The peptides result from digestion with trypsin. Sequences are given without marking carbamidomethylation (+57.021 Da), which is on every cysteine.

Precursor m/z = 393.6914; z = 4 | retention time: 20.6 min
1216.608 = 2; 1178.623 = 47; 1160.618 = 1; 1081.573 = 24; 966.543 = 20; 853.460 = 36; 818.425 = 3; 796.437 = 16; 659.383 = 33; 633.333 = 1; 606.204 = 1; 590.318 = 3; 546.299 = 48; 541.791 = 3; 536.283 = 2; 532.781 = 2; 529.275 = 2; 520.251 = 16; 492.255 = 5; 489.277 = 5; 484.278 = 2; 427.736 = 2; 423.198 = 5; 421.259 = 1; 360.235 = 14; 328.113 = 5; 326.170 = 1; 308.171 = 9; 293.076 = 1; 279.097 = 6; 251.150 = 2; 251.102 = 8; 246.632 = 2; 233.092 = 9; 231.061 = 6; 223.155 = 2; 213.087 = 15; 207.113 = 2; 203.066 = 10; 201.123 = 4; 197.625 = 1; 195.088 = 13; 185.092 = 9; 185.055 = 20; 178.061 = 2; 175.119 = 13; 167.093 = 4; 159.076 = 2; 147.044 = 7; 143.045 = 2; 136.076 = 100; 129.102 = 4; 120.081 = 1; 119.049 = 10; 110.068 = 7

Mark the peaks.
y1 = 175.119; y3 = 360.235; y4 = 489.277; y5 = 546.299; y6 = 659.383; y7 = 796.437; y8 = 853.460; y9 = 966.543; y10 = 1081.573; y11 = 1178.623; b2 = 279.097; b5 = 606.204; y5-NH3 = 529.275; y10-NH3^2+ = 532.781; y11-H2O = 1160.618; a2 = 251.102; internal GH-CO = 167.093; internal DP-CO = 185.092; internal GH = 195.088; internal DD-CO = 203.066; internal DP = 213.087; internal HI-CO = 223.155; internal DD = 231.061; internal HI = 251.150; internal IGH = 308.171; internal PDI = 326.170; internal DDP = 328.113; internal DIGH = 423.198; internal PDIGH = 520.251; internal PDIGHI = 633.333; imm(Y) = 136.076

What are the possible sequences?
YDDPDIGHIGEGKR
Confidence in the match: 99%

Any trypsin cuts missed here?
1 altogether: after K13.

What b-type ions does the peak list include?
b2 and b5.

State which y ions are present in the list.
y1, y3, y4, y5, y6, y7, y8, y9, y10 and y11.